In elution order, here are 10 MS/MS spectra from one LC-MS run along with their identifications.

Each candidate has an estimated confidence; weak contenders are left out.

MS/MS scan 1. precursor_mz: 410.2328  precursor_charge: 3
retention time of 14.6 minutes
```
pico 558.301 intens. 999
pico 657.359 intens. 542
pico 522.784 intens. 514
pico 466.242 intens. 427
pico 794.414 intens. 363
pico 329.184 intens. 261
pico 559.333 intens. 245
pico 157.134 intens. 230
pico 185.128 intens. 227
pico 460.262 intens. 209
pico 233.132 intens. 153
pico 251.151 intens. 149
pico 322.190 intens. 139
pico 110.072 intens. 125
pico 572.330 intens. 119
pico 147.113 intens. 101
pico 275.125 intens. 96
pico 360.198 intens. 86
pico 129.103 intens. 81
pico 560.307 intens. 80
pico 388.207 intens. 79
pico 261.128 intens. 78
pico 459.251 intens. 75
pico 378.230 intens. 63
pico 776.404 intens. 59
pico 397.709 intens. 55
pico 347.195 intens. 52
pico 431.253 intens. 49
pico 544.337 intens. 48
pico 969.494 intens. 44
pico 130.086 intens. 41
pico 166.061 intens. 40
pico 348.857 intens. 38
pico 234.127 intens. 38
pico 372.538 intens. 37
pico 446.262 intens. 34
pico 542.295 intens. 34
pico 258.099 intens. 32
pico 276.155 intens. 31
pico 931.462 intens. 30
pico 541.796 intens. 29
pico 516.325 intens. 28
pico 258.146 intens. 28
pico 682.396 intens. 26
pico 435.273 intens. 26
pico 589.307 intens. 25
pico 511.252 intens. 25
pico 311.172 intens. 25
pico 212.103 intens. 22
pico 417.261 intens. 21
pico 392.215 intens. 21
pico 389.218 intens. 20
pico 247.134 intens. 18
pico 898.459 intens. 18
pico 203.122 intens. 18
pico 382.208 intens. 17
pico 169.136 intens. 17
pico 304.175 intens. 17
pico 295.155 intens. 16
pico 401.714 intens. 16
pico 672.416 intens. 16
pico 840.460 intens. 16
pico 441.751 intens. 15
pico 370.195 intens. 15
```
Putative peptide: LAEEAALALAEK
Chance of being right: 0.90
Calculated mass: 1227.6711 Da
Peak assignments:
y1-H2O	129.103
y1-NH3	130.086
y1	147.113
a2	157.134
b2	185.128
y2-H2O	258.146
y2	276.155
y3-H2O	329.184
y3	347.195
y10 3+	348.857
y11 3+	372.538
y10 2+	522.784
y11 2+	558.301

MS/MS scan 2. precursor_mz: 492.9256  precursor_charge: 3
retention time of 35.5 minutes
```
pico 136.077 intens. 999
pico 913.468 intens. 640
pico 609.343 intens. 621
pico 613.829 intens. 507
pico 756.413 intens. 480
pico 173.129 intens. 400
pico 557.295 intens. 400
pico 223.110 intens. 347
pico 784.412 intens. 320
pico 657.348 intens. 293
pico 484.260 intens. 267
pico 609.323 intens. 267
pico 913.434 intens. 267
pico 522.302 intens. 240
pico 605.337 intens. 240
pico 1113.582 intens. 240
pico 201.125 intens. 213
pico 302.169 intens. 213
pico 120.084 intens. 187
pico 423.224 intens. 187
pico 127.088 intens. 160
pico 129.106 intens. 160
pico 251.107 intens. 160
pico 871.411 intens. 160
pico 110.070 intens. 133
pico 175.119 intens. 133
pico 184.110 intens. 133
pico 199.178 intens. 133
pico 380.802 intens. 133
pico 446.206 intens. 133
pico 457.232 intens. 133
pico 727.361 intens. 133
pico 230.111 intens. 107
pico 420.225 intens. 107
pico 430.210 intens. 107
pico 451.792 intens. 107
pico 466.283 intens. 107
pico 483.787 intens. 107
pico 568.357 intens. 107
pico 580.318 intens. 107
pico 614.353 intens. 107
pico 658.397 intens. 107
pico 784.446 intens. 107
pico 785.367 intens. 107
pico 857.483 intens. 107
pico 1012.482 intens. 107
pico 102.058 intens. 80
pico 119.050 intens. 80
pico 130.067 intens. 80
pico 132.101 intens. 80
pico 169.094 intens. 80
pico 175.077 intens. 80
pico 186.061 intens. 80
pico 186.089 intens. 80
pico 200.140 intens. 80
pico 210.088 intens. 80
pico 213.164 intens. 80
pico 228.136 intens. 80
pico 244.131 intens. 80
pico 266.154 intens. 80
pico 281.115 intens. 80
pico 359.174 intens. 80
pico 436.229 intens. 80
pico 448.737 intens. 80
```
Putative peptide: YSITVEGFNYRK
Chance of being right: 0.99
Calculated mass: 1475.7409 Da
Peak assignments:
Imm-F	120.084
Imm-Y	136.077
a2	223.110
b2	251.107
y7 2+	457.232
y3	466.283
y9 2+	557.295
y4	580.318
y10 2+	613.829
y11 2+	657.348
y6	784.412
y7	913.468
y9	1113.582

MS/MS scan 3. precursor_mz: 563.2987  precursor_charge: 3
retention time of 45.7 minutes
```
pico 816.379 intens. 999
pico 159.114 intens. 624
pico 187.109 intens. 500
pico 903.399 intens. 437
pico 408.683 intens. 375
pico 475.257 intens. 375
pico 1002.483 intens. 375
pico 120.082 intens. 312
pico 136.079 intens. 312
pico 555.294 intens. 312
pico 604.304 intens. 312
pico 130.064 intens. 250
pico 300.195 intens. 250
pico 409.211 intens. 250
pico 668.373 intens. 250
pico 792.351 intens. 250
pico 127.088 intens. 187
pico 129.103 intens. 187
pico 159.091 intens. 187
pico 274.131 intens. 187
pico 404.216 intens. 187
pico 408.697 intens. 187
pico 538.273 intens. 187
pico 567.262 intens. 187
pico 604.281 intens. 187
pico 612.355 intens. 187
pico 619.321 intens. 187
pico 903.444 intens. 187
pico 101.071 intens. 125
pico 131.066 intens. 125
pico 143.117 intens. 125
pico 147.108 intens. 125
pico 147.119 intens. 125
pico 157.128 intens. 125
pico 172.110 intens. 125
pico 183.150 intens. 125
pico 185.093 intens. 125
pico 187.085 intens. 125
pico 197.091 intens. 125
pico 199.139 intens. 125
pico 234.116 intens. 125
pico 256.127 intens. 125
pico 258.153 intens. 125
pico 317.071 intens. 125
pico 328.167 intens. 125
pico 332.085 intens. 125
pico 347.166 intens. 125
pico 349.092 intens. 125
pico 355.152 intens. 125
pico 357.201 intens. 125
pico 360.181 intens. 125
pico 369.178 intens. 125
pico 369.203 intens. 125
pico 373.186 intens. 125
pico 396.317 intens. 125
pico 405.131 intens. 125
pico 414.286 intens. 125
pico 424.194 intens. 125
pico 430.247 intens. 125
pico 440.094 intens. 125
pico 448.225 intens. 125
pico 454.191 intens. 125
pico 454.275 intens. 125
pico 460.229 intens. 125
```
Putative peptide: SVIISWVSPDEPGSSK
Chance of being right: 0.90
Calculated mass: 1686.8465 Da
Peak assignments:
y1-H2O	129.103
Imm-W	159.091
a2	159.114
b2	187.109
b3	300.195
y8 2+	408.697
y5	475.257
y6	604.304
b6-H2O	668.373
y8	816.379
y9	903.399
y10	1002.483

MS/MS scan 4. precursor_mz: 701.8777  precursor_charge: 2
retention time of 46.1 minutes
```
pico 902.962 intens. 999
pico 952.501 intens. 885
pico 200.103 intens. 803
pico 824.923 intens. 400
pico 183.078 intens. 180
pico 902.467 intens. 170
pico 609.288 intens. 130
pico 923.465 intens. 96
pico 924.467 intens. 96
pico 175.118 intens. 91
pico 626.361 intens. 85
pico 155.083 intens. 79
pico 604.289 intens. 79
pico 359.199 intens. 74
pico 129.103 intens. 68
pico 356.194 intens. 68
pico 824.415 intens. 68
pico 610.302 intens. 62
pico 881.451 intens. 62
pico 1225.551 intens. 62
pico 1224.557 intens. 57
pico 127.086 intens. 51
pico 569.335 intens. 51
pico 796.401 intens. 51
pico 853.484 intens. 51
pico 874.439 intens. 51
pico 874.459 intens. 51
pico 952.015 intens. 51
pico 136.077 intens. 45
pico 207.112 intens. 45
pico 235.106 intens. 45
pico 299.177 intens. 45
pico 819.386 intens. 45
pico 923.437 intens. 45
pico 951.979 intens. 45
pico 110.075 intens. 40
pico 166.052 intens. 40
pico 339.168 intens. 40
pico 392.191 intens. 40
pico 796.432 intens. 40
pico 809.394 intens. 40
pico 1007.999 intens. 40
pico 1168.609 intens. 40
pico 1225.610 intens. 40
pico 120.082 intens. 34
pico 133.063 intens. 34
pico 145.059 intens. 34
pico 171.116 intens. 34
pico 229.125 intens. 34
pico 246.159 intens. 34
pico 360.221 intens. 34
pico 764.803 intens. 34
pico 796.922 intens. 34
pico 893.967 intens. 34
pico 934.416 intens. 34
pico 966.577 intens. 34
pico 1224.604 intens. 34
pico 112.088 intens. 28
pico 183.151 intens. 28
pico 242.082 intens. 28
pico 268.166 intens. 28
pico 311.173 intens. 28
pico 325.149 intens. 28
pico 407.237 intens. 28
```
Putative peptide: SFSDLNLGPIPSR
Chance of being right: 0.90
Calculated mass: 1401.7252 Da
Peak assignments:
Imm-R-NH3	112.088
Imm-F	120.082
y1	175.118
a2	207.112
b2	235.106
y3	359.199
y5	569.335
y6	626.361
y8	853.484
y9	966.577
y11	1168.609

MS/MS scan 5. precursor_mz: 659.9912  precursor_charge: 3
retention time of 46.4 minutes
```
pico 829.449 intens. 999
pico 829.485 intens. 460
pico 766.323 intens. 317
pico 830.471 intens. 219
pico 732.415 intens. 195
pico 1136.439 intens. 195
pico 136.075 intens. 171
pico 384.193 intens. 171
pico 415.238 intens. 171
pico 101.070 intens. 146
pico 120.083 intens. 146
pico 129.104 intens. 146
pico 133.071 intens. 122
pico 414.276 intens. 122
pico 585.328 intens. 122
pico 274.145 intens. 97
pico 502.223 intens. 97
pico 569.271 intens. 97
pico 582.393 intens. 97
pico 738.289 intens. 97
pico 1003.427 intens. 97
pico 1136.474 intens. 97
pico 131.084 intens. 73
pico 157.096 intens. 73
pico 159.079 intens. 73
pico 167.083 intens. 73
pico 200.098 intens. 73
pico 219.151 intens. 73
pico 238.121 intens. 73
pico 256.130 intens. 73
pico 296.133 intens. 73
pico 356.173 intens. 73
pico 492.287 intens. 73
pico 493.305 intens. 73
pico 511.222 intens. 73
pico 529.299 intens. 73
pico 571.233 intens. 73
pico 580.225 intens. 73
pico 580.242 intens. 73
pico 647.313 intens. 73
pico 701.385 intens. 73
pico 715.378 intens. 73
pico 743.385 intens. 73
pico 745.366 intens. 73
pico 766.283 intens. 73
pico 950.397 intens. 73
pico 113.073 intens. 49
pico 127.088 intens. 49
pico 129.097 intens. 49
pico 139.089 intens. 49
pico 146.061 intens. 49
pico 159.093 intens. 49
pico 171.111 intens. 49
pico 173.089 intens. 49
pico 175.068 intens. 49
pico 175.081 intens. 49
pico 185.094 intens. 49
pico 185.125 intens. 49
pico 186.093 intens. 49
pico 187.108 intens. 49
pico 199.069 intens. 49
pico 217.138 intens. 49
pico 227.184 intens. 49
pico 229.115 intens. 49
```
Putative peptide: LGM(ox)FDGEPSAQPFGNLGPK
Chance of being right: 0.90
Calculated mass: 1976.9302 Da
Peak assignments:
Imm-Q	101.070
Imm-F	120.083
y1-H2O	129.104
b2	171.111
int. PSA-H2O	238.121
int. PSA	256.130
y4	414.276
y8 2+	415.238
b5	580.242
y6	585.328
y7-NH3	715.378
y7	732.415
b7	766.323
y8	829.449
b9	950.397
b10-H2O	1003.427

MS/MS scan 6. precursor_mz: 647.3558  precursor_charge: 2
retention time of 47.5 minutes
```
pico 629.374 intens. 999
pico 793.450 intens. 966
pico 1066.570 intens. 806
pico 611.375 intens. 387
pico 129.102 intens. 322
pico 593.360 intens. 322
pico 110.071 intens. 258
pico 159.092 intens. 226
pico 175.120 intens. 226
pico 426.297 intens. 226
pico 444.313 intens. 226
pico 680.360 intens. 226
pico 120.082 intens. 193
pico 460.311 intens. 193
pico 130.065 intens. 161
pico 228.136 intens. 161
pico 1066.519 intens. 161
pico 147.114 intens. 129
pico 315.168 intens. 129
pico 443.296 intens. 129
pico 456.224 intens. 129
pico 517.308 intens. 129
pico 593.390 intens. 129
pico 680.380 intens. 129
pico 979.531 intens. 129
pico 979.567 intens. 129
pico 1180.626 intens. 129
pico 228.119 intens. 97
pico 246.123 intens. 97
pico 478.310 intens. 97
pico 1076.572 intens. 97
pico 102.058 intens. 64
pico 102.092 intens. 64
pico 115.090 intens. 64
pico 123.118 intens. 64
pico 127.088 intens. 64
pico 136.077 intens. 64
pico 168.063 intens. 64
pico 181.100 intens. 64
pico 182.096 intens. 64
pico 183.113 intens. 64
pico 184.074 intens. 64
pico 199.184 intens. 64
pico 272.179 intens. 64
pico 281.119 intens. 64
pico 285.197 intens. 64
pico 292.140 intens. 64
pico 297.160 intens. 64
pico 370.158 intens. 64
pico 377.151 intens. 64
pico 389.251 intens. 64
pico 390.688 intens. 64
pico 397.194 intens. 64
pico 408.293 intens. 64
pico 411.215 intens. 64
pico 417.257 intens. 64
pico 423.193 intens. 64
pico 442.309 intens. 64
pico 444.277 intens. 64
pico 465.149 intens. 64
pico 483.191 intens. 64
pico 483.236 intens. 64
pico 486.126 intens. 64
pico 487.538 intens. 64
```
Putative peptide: INSWIYQITR
Chance of being right: 0.99
Calculated mass: 1292.6877 Da
Peak assignments:
Imm-Y	136.077
Imm-W	159.092
y1	175.120
b2	228.136
b3-H2O	297.160
b3	315.168
y3	389.251
b4-H2O	483.236
y4	517.308
y5	680.380
y6	793.450
y7	979.531
y8	1066.570
y9	1180.626

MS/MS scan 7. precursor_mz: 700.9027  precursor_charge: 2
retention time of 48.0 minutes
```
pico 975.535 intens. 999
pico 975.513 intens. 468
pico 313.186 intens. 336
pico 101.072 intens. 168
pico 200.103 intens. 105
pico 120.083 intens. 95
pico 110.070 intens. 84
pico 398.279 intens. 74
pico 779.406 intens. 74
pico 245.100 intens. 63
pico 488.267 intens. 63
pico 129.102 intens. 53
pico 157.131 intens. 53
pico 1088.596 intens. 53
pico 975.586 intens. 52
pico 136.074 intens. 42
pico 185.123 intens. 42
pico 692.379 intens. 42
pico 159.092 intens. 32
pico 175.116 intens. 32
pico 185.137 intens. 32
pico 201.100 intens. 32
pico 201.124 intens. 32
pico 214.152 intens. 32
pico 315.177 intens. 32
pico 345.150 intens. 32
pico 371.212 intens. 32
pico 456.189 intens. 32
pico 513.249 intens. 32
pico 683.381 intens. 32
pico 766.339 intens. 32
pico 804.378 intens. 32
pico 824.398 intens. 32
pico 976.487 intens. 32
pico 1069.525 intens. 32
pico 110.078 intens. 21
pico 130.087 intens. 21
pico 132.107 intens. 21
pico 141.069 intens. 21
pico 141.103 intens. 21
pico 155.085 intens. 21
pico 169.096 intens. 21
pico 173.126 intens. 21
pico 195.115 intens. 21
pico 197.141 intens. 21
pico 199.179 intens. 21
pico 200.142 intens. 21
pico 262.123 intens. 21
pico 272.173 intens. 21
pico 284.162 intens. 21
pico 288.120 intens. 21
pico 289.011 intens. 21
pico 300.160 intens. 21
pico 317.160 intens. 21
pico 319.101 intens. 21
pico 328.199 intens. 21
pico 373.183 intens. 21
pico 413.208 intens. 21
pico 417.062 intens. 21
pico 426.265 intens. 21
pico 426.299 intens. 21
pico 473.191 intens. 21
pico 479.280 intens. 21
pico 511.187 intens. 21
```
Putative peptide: IAQIPVSEAFLGR
Chance of being right: 0.90
Calculated mass: 1399.7823 Da
Peak assignments:
Imm-Q	101.072
Imm-F	120.083
a2	157.131
y1	175.116
int. AQ	200.103
int. PVS	284.162
int. SEA	288.120
b3	313.186
y3-NH3	328.199
b4	426.265
y9 2+	488.267
y6	692.379
y7	779.406
y9	975.535
y10	1088.596

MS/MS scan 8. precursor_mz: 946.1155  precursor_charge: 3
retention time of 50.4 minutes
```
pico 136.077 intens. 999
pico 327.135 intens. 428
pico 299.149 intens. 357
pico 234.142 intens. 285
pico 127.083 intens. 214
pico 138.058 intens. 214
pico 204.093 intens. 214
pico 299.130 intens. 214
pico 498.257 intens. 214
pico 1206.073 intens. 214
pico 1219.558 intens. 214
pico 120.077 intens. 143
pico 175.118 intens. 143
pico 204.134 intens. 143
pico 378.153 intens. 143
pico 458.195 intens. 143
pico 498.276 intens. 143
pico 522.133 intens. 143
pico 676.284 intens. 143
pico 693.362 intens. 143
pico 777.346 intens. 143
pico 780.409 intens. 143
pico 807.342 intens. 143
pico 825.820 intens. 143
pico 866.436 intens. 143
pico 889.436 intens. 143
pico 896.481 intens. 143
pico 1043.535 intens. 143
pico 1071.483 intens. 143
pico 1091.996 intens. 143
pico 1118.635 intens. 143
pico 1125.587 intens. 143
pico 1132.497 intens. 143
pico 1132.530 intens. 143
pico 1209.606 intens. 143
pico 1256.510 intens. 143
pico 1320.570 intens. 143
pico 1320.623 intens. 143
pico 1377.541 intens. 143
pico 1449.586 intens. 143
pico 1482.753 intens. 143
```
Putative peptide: YYVDLM(ox)NRQGLFTSDQDLYTYSK
Chance of being right: 0.90
Calculated mass: 2835.3062 Da
Peak assignments:
Imm-Y	136.077
y2	234.142
b2	327.135
y4	498.257
y7	889.436
b8	1071.483
y18 2+	1091.996
y9	1132.530
y20 2+	1206.073
y10	1219.558
y11	1320.570

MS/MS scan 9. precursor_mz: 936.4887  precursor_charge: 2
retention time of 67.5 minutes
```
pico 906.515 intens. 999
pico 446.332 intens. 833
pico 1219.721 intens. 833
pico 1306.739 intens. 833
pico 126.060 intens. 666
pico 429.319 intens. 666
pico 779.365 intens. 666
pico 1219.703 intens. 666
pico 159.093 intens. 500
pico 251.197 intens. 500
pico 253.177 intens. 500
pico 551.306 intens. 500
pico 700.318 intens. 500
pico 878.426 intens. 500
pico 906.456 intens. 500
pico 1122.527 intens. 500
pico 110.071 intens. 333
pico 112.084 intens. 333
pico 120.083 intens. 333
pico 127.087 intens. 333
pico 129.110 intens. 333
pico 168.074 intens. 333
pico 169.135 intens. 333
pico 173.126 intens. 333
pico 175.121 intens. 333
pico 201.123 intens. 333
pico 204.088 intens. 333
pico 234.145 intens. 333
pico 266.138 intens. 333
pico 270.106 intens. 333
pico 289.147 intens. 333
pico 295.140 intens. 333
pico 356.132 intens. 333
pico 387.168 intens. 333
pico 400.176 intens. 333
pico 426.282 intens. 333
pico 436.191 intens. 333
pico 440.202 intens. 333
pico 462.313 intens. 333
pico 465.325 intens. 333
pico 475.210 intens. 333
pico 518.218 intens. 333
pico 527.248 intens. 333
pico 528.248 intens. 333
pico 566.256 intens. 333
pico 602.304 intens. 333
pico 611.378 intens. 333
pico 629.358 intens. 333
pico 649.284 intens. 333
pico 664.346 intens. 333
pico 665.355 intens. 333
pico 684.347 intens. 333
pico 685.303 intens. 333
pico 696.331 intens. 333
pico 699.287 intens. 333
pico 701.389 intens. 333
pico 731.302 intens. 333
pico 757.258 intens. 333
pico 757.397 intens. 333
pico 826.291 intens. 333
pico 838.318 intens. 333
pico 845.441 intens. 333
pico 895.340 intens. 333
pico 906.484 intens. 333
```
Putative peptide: SLSDYSSLIPVWSVYR
Chance of being right: 0.90
Calculated mass: 1870.9465 Da
Peak assignments:
Imm-W	159.093
y1	175.121
b2	201.123
b5	566.256
y7	906.484
y10	1219.703
y11	1306.739

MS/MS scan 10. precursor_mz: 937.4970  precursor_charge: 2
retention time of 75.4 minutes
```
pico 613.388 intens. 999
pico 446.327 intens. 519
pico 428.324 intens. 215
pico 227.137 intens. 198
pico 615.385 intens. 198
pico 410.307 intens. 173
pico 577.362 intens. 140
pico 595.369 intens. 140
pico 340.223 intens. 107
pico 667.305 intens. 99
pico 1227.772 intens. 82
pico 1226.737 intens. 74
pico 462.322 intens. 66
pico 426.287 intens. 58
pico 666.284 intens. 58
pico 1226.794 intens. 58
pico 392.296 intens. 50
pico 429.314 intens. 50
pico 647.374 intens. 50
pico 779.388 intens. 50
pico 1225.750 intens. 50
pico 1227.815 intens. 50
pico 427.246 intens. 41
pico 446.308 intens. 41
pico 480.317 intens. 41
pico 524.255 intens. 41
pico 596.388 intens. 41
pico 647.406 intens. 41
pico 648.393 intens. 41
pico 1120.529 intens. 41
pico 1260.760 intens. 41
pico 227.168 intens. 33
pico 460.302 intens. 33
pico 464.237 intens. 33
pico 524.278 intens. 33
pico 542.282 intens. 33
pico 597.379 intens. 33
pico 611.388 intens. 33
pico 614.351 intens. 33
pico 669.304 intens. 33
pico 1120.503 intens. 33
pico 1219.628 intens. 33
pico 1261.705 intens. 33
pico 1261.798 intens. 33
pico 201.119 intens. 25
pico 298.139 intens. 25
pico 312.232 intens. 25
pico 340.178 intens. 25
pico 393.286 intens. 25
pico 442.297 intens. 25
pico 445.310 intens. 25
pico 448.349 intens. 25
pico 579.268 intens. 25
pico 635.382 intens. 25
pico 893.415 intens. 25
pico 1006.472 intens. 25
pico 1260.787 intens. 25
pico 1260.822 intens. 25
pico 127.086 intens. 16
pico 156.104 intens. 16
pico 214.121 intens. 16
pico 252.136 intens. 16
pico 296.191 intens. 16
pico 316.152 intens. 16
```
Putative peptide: (ac)-ALLSDLVNLNLSDSTEK
Chance of being right: 0.90
Calculated mass: 1872.9680 Da
Peak assignments:
b2	227.137
a3	312.232
b3	340.223
y4	464.237
b5-H2O	524.278
b5	542.282
y5	579.268
y6	666.284
y7	779.388
y8	893.415
y10	1120.529
y11	1219.628

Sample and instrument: organism=Cannabis sativa. The study asks how cadmium and zinc stress affect bast fibre formation in young hemp hypocotyls, and whether silicon protects against them. Plants were grown as control, silicon alone, cadmium, cadmium plus silicon, zinc, and zinc plus silicon, with 4 biological replicates each. Hypocotyl cell wall proteins were extracted in fractions and analysed by proteomics alongside microscopy. About 50 mg hypocotyl lysed (PreOmics iST), homogenized, sequentially extracted into 3 cell wall protein fractions, Bradford quantified, 50 µg digested (iST); nanoLC (Eksigent NanoLC-425) coupled to TripleTOF 6600+. Conditions of this sample: material: hypocotyl; treatment: cadmium + silicon. Peptides were generated by digestion with trypsin. Instrument: TripleTOF 6600; fragmentation: CID.